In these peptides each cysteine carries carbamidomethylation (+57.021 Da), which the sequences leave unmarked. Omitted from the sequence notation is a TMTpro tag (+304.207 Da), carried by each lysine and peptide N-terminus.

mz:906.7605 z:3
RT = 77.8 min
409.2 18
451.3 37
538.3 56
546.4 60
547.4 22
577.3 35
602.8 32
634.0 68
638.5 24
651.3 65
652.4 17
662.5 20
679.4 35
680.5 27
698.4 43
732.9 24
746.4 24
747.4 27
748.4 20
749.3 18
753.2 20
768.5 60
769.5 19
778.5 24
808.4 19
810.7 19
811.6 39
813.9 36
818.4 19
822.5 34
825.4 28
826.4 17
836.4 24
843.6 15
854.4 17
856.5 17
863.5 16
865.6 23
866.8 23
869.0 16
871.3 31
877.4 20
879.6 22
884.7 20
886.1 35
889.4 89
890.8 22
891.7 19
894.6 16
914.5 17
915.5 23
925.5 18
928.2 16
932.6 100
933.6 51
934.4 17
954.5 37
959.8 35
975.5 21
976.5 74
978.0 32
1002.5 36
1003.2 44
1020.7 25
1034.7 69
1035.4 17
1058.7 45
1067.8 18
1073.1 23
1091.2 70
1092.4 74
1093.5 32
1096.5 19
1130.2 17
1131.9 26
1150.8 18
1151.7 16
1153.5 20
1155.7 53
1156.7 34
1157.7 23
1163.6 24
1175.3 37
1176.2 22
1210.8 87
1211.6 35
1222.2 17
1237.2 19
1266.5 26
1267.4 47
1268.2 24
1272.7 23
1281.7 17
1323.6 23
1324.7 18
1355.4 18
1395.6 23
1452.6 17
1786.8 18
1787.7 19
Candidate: TLCECAGGLECACPALLEYAR (99%)
PTMs: only the fixed ones | Molecular formula: C107[13C]7H185N29[15N]2O37S4 | Intensity explained: 39% | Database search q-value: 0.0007 | Protein match: von Willebrand factor (VWF, P04275) | Position in protein: 253-273 | Protein's organism: Homo sapiens | Observed mass: 2717.260 Da
Ion assignments: 409.2 (y3); 538.3 (y4); 651.3 (y5); 932.6 (y8); 1092.4 (y9); 1163.6 (y10); 1323.6 (y11); 662.5 (y11(2+)); 1452.6 (y12); 1020.7 (y18(2+)); 679.4 (b3); 808.4 (b4); 1096.5 (b7); 1153.5 (b8); 1266.5 (b9); 1395.6 (b10); 698.4 (b10(2+)); 778.5 (b11(2+)); 813.9 (b12(2+)); 1786.8 (b13); 978.0 (b15(2+)); 1034.7 (b16(2+)); 1091.2 (b17(2+)); 1155.7 (b18(2+)); 1237.2 (b19(2+)); 1272.7 (b20(2+)); 746.4 (y6-H2O); 747.4 (y6-NH3); 818.4 (y7-NH3); 914.5 (y8-H2O); 915.5 (y8-NH3); 652.4 (y5 13C); 933.6 (y8 13C); 1093.5 (y9 13C); 1324.7 (y11 13C); 1787.7 (b13 13C)

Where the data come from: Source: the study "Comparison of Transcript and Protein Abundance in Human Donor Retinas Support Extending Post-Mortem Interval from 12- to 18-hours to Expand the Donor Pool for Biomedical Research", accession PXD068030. In terms of species, the sample is from Homo sapiens. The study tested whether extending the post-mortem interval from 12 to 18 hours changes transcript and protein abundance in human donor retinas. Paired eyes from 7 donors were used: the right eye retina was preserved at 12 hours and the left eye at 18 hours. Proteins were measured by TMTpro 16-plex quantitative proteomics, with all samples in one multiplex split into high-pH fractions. The sample: material: retina (macular punch inferior to fovea); mixed in multiplex: post-mortem interval 12 h and 18 h, 7 donors; fraction: high pH fraction 22% acetonitrile. The proteins were cleaved with trypsin. Instrument: Orbitrap Eclipse, CID. Expect fragment mass errors of up to 0.5 m/z.